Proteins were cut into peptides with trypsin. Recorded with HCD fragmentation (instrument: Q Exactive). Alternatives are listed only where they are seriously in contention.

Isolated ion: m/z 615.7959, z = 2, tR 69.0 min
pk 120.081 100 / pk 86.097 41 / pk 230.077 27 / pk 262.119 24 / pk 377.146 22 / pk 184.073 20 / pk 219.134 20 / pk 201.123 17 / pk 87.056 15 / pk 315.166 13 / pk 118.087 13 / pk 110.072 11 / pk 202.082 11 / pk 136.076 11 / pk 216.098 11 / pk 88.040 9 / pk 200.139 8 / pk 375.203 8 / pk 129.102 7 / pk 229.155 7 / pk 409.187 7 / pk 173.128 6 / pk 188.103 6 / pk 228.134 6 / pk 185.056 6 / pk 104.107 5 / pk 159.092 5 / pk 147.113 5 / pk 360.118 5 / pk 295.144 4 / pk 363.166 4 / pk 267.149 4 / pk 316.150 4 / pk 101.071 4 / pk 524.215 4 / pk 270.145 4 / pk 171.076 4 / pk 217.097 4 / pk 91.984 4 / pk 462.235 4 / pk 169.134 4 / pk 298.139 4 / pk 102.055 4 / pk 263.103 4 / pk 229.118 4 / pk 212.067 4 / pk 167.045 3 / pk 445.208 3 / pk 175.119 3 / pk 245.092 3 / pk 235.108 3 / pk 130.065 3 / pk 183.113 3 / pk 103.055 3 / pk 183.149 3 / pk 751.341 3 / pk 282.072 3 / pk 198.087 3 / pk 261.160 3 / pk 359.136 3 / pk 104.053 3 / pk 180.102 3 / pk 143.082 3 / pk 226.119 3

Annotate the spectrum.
{"118.087": "y1", "219.134": "y2", "230.077": "b2", "377.146": "b3", "524.215": "b4", "751.341": "b6", "201.123": "y2-H2O", "315.166": "y3-H2O", "316.150": "y3-NH3", "462.235": "y4-H2O", "212.067": "b2-H2O", "359.136": "b3-H2O", "360.118": "b3-NH3", "87.056": "a1", "202.082": "a2", "188.103": "NT-CO internal", "198.087": "NT-H2O internal", "200.139": "NI-CO internal", "216.098": "NT internal", "228.134": "NI internal", "235.108": "DF-CO internal", "261.160": "IF internal", "262.119": "FN internal", "263.103": "DF internal", "267.149": "FF-CO internal", "295.144": "FF internal", "363.166": "FNT internal", "375.203": "FNI internal", "409.187": "FFN internal", "86.097": "immonium L/I", "88.040": "immonium D", "120.081": "immonium F"}

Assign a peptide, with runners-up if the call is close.
NDFFNIFNTV (99%)